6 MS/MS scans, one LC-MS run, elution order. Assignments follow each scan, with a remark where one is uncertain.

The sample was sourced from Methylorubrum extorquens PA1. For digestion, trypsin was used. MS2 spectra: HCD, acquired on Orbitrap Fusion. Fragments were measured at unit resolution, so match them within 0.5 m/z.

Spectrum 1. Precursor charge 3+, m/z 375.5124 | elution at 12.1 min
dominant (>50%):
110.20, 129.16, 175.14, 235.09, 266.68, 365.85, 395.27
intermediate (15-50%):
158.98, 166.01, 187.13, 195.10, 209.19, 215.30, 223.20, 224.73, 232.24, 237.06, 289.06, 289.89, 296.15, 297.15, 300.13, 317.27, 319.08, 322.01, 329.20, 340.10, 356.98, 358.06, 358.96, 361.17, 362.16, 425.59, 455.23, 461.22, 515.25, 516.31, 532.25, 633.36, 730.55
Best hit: [Carbamyl]-DVHPTHYGR
Probability correct: 0.75
Peak annotations:
* 175.14 = y1
* 232.24 = y2
* 532.25 = y4
* 266.68 = y4(2+)
* 633.36 = y5
* 317.27 = y5(2+)
* 158.98 = b1
* 297.15 = b5(2+)
* 365.85 = b6(2+) or y6(2+)
* 395.27 = y3 or b3
* 730.55 = y6 or b6
* 110.20 = imm(H)

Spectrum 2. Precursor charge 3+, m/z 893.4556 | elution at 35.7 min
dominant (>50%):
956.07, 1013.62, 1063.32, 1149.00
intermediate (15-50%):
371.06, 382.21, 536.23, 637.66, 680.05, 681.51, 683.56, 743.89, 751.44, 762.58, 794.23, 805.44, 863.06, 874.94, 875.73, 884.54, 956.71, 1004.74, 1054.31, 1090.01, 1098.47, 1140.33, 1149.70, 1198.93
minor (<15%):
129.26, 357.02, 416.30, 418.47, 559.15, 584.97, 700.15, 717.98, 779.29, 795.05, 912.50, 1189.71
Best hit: GPQVTAVN[Deamidated]SVDTSTAEAAPPRREAPR
Probability correct: 0.40
Peak annotations:
* 805.44 = y15(2+)
* 863.06 = y16(2+)
* 912.50 = y17(2+)
* 956.07 = y18(2+)
* 1013.62 = y19(2+)
* 1063.32 = y20(2+)
* 1098.47 = y21(2+)
* 1149.00 = y22(2+)
* 1198.93 = y23(2+)
* 382.21 = b4
* 680.05 = b14(2+)
* 1004.74 = y19-H2O(2+)
* 1140.33 = y22-H2O(2+)
* 1189.71 = y23-H2O(2+)
* 536.23 = b6-H2O
* 751.44 = b8-NH3

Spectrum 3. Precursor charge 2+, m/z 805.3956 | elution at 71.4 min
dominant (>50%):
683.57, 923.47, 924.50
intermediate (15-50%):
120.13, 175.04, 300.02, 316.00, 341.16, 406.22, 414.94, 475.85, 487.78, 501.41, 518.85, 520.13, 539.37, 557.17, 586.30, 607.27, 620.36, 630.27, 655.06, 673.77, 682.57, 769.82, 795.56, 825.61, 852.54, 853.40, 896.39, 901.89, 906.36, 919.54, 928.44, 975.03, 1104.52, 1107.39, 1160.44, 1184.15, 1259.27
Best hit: N[Deamidated]GSLNSIAGIYSEQR
Probability correct: 0.75
Competing matches: NGSLN[Deamidated]SIAGIYSEQR (confidence 0.05)
Peak annotations, taking the likeliest candidate:
* 175.04 = y1
* 682.57 = y5
* 795.56 = y6
* 852.54 = y7
* 923.47 = y8
* 518.85 = y9(2+)
* 928.44 = b10
* 906.36 = y8-NH3
* 557.17 = b6-NH3
* 1160.44 = b12-H2O
* 853.40 = y7 M+1

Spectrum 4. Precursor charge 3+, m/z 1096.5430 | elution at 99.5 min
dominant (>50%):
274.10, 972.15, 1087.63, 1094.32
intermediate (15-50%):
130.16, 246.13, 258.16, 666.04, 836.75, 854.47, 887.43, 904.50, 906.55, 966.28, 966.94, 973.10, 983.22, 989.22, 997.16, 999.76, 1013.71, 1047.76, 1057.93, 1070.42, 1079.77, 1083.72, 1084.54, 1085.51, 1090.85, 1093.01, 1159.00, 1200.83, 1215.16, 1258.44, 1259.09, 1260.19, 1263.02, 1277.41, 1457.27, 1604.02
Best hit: SWTPTAQAQFGFLVTHN[Deamidated]EAISIADYYTVR
Probability correct: 0.25
Competing matches: SWTPTAQAQFGFLVTHNEAISIADYYTVR picked at isotope +1 (confidence 0.05)
Peak annotations, taking the likeliest candidate:
* 887.43 = y7
* 1087.63 = y9
* 983.22 = y17(2+)
* 1085.51 = y19(2+)
* 1159.00 = y20(2+)
* 1259.09 = y22(2+)
* 972.15 = y26(3+)
* 1070.42 = y9-NH3
* 246.13 = a2
* 274.10 = y2 or b2
* 1200.83 = y10 or b22(2+)
* 1457.27 = y26(2+) or b26(2+)
* 1090.85 = p-H2O(3+)

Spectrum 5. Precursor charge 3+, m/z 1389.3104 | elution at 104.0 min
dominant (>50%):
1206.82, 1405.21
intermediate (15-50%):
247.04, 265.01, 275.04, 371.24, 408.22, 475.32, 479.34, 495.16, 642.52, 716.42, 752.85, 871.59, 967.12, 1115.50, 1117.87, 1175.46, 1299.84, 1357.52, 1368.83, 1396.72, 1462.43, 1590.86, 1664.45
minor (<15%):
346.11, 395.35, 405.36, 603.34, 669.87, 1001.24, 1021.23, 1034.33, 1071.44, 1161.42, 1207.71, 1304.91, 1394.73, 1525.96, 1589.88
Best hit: EYDSFPTFEQLPLWGFDGSSTQQAEGSSSDC[Carbamidomethyl]VLKPVR picked at isotope +1
Probability correct: 0.60
Competing matches: EYDSFPTFEQLPLWGFDGSSTQQ[Deamidated]AEGSSSDC[Carbamidomethyl]VLKPVR (confidence 0.15); EYDSFPTFEQLPLWGFDGSSTQ[Deamidated]QAEGSSSDC[Carbamidomethyl]VLKPVR (confidence 0.10)
Peak annotations, taking the likeliest candidate:
* 371.24 = y3
* 871.59 = y7
* 752.85 = y14(2+)
* 1206.82 = y23(2+)
* 1299.84 = y24(2+)
* 1589.88 = y29(2+)
* 1175.46 = y32(3+)
* 408.22 = b3
* 495.16 = b4
* 275.04 = b2-H2O
* 1357.52 = b11 or b24-H2O(2+)

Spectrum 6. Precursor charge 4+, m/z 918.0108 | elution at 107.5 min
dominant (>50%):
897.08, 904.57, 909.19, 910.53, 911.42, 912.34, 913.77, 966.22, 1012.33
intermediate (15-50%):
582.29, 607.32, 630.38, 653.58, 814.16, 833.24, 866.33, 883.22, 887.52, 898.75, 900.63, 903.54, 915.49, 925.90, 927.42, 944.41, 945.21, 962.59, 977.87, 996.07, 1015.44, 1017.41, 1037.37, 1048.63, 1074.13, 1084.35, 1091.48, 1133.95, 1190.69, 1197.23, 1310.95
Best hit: IGGAGIGVLVGGPIGALVGSVAGHFLVDREGAPFGPTPR picked at isotope +1
Probability correct: 0.70
Peak annotations:
* 898.75 = y16(2+)
* 1012.33 = y19(2+)
* 1084.35 = y21(2+)
* 1133.95 = y22(2+)
* 1310.95 = y26(2+)
* 925.90 = y28(3+)
* 977.87 = y30(3+)
* 1015.44 = y31(3+)
* 1048.63 = b13
* 607.32 = b8-H2O